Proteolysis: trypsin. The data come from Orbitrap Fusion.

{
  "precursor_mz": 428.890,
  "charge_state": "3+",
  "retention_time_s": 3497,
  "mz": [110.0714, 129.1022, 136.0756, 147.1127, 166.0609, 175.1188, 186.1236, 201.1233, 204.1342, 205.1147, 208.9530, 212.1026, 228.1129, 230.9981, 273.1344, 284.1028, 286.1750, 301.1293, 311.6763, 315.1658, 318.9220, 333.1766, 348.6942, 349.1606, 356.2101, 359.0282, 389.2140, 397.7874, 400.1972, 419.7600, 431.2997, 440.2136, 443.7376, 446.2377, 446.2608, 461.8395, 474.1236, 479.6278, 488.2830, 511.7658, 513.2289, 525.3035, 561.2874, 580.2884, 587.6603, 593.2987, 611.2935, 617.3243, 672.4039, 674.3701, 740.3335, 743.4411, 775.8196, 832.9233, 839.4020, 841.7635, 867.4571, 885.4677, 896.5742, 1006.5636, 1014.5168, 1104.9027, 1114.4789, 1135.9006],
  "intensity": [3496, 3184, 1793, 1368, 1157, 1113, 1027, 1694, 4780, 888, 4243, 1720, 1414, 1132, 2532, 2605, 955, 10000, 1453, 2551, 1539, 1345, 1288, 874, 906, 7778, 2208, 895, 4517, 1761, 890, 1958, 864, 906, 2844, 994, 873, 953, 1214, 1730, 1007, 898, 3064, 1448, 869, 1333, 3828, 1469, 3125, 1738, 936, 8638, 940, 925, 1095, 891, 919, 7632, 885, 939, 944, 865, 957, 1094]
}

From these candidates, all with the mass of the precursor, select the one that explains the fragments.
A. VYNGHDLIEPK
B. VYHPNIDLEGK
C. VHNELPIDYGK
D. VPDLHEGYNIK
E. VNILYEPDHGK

(B)

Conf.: high
Annotation: y8 = 885.4677, y2 = 204.1342, b3 = 400.1972, b5 = 611.2935, imm H = 110.0714, y1-H2O = 129.1022, y5 = 561.2874, y4 = 446.2608, y3-H2O = 315.1658, internal PNID = 440.2136, imm Y = 136.0756, y6 = 674.3701, y9^2+ = 511.7658, y1 = 147.1127, y3 = 333.1766, y10^2+ = 593.2987, b7 = 839.4020, y2-H2O = 186.1236, y8-H2O = 867.4571, internal HPN = 349.1606